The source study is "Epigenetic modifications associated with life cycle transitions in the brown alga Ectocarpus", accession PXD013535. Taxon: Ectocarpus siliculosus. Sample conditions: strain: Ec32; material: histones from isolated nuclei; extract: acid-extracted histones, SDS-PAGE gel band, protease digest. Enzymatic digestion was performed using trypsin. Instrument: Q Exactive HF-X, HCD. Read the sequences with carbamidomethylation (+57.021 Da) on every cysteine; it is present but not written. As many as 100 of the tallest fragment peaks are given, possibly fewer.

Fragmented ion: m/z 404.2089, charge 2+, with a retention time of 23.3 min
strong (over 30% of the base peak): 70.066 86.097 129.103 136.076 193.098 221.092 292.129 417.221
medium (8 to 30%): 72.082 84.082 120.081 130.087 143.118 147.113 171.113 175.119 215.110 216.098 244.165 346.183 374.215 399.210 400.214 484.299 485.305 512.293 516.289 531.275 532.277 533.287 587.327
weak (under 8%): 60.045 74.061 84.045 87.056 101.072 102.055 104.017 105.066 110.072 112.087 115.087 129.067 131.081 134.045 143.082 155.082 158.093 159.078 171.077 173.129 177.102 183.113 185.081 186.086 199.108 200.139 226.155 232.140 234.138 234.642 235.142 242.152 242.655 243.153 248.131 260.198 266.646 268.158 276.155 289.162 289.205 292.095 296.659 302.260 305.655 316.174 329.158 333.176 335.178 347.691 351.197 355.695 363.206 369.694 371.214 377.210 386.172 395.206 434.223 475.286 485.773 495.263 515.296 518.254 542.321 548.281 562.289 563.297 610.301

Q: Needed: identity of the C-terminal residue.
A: Arginine [R].

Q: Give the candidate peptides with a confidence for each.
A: GYAVAGGGR, 0.99

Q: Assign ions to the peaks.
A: {"imm V": 72.082, "AG-CO internal": 101.072, "imm R-NH3": 112.087, "AG internal": 129.067, "imm Y": 136.076, "AV-CO internal": 143.118, "y1-NH3": 158.093, "AV internal": 171.113, "y1": 175.119, "AGG internal": 186.086, "a2": 193.098, "b2": 221.092, "y2": 232.140, "AVA internal": 242.152, "y3": 289.162, "b3": 292.129, "y4-NH3": 329.158, "y4": 346.183, "p-H2O(2+)": 395.206, "y5": 417.221, "y6": 516.289, "y7": 587.327}

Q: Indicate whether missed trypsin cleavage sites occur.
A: None were missed.

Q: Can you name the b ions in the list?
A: b2 and b3.